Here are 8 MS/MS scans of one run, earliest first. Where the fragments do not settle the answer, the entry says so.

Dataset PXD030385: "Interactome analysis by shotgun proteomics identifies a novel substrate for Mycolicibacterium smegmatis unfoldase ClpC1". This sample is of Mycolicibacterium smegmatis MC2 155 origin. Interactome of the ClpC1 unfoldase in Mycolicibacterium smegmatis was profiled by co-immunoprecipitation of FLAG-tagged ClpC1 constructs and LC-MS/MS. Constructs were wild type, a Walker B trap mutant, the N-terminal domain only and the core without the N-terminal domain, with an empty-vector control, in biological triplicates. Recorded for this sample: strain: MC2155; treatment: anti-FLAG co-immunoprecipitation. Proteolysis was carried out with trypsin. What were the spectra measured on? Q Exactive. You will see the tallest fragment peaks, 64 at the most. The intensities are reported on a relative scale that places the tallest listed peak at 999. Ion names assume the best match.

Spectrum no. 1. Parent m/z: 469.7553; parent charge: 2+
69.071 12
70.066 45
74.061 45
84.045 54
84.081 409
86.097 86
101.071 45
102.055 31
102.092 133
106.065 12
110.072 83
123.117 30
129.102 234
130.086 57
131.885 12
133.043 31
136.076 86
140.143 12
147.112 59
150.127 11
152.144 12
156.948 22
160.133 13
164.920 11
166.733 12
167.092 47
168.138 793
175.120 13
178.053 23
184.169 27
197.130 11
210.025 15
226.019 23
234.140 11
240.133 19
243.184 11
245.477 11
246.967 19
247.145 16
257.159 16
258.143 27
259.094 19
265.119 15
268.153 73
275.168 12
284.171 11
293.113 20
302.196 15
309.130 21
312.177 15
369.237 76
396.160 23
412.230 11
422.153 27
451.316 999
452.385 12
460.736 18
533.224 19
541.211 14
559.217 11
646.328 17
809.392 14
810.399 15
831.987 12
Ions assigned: {"immonium K-17": 84.081, "y1-18": 129.102, "immonium Y": 136.076, "immonium L/I": 86.097, "y1": 147.112, "y1-17": 130.086, "immonium E-18": 84.045, "immonium Q": 101.071, "immonium E": 102.055, "y2-17": 258.143, "b4-17": 533.224, "parent-17^2": 460.736, "y5": 646.328, "y2-18": 257.159, "y6 isotope": 810.399, "y6": 809.392, "y2": 275.168}
Peptide matches:
1. KYEEIQK at M+1 (uncertain)

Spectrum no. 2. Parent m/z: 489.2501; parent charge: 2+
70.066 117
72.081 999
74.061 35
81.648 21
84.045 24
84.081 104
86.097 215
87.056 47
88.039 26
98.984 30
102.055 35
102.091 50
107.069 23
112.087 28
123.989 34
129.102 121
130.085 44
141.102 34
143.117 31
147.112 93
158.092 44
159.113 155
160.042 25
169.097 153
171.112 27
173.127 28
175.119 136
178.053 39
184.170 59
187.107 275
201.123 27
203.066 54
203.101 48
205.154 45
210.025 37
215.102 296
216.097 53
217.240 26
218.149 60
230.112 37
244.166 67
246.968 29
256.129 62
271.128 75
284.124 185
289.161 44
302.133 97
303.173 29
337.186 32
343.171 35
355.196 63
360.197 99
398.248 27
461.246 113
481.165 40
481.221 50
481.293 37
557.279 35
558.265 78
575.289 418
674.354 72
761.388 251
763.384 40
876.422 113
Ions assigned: {"immonium V": 72.081, "y5": 575.289, "b2": 215.102, "a2": 187.107, "y7": 761.388, "b3-18": 284.124, "y1": 175.119, "y8": 876.422, "y4": 461.246, "y3": 360.197, "b3": 302.133, "y5-17": 558.265, "y6": 674.354, "int DS": 203.066, "int NT": 216.097, "immonium N": 87.056, "y2": 289.161, "y1-17": 158.092, "immonium T": 74.061, "y5-18": 557.279, "y3-17": 343.171, "immonium R-17": 112.087, "immonium D": 88.039}
Peptide matches:
1. VDSVNTANR at M+2 (secure)
Residues the ladder does not order: none

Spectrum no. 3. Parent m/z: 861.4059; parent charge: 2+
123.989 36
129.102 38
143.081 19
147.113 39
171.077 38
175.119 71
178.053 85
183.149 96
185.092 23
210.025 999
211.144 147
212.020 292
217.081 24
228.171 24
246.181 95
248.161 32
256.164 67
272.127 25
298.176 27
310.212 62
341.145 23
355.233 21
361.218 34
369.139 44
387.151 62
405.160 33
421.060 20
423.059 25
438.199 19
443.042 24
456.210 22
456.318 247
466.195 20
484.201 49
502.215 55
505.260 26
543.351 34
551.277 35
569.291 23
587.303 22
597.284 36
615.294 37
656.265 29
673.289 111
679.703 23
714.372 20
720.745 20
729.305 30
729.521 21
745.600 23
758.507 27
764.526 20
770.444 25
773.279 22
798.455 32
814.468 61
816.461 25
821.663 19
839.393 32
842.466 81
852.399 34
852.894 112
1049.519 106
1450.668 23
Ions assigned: {"parent-17^2": 852.894, "b6": 673.289, "y10": 1049.519, "y1": 175.119, "parent-18^2": 852.399, "y3": 361.218, "b6-17": 656.265, "y14": 1450.668}
Peptide matches:
1. RDTNADSTATAQESVR (uncertain)

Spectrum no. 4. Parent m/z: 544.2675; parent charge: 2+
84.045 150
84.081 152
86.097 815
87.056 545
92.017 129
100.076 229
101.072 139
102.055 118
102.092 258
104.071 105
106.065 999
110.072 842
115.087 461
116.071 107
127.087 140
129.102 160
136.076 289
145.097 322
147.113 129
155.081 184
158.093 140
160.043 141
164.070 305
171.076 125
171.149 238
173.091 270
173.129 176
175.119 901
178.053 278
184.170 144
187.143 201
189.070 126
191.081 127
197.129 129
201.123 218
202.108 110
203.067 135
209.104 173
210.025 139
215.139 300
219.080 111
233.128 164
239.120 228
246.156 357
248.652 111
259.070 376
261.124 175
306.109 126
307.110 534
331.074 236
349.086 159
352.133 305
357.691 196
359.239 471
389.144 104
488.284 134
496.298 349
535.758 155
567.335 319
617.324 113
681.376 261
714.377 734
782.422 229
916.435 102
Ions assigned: {"y1": 175.119, "immonium H": 110.072, "immonium L/I": 86.097, "immonium N": 87.056, "y3": 359.239, "y2": 246.156, "y4": 496.298, "y5": 567.335, "a1": 164.070, "immonium Y": 136.076, "y6": 681.376, "y7": 782.422, "parent-17^2": 535.758, "y1-17": 158.093, "b2": 306.109, "y4^2": 248.652, "b3-18": 389.144}
Peptide matches:
1. (fo)-YNTNAHLAR (probable)
Mass error: -0.2 ppm; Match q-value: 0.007; Residues the ladder does not order: Y1-N2

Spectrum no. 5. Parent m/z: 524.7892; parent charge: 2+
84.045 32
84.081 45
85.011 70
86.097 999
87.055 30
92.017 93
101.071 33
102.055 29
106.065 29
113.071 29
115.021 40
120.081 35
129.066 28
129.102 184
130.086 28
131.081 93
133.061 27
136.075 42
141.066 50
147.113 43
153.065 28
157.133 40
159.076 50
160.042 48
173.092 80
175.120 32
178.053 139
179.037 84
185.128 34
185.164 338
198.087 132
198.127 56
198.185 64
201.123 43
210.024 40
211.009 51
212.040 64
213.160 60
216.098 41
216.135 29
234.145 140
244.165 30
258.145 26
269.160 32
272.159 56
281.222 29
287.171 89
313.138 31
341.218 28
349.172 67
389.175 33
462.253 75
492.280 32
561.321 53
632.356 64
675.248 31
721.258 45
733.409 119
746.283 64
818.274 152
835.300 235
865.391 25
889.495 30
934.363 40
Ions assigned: {"immonium L/I": 86.097, "int VI-28": 185.164, "y1-18": 129.102, "y2": 234.145, "b3-18": 198.087, "y7": 733.409, "a2": 131.081, "int TA": 173.092, "y4": 462.253, "y3": 349.172, "y6": 632.356, "int VI": 213.160, "y5-18^2": 272.159, "y5": 561.321, "b2": 159.076, "b2-18": 141.066, "immonium K-17": 84.081, "int VT": 201.123, "y1": 147.113, "b3": 216.098, "y9": 889.495, "y2-18": 216.135, "y1-17": 130.086, "int GVT": 258.145}
Peptide matches:
1. ASGVTAVIDSK at M+1 (secure)
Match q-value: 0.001; Residues the ladder does not order: A1-S2

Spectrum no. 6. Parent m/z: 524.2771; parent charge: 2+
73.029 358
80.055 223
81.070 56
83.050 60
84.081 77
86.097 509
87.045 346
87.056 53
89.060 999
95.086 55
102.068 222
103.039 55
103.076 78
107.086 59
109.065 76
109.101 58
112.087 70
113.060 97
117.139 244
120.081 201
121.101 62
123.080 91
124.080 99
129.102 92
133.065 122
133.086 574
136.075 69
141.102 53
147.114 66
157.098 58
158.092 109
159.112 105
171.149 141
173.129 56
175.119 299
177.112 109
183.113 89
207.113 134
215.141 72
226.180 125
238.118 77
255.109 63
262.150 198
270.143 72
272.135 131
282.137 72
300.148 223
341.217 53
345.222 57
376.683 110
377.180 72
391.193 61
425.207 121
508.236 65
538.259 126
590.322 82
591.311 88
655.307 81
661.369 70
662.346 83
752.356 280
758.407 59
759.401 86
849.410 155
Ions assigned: {"y1": 175.119, "y1-17": 158.092, "a2": 159.112, "y7": 759.401, "b3-18": 270.143, "immonium R-17": 112.087, "y3": 345.222}
Peptide matches:
1. SVTEVADVAR at M+1 (outside chance)

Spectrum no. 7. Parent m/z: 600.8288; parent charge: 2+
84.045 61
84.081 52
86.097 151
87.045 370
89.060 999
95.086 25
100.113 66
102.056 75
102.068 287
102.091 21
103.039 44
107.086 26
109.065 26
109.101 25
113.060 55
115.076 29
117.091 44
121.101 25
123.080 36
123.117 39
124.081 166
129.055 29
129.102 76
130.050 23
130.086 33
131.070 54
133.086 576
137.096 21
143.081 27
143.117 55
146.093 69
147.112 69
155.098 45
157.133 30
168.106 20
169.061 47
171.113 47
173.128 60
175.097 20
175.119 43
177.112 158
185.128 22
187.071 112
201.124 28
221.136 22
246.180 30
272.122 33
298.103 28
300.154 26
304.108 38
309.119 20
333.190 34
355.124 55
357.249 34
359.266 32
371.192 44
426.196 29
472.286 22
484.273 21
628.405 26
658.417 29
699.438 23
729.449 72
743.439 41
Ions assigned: {"immonium L/I": 86.097, "b2": 187.071, "y1-18": 129.102, "a1": 102.056, "y7": 729.449, "y1": 147.112, "immonium E-18": 84.045, "b4-18": 355.124, "immonium K-17": 84.081, "b2-18": 169.061, "y1-17": 130.086, "y3": 359.266, "y2": 246.180, "y6": 658.417, "b3-18": 298.103}
Peptide matches:
1. EGEGVAAQ(deam)VLVK (favoured)

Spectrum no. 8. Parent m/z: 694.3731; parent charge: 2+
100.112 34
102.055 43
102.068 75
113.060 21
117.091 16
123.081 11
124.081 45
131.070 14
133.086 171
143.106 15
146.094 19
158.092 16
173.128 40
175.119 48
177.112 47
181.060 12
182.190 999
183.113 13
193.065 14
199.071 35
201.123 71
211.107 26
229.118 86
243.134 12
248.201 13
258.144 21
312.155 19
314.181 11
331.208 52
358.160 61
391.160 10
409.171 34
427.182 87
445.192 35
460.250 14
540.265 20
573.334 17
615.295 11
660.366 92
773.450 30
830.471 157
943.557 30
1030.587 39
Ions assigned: {"y8": 830.471, "y6": 660.366, "b4-18": 427.182, "b2": 229.118, "a2": 201.123, "b3": 358.160, "y3": 331.208, "y1": 175.119, "immonium E": 102.055, "y10": 1030.587, "b4": 445.192, "y7": 773.450, "y9": 943.557, "b2-18": 211.107, "int SLG": 258.144, "b5-18": 540.265, "y5": 573.334, "y1-17": 158.092, "y4": 460.250, "b6": 615.295, "y3-17": 314.181}
Peptide matches:
1. (fo)-SLESLGISLEGVR (probable)
Mass error: -2.7 ppm; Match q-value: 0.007; Residues the ladder does not order: S1-L2, G11-V12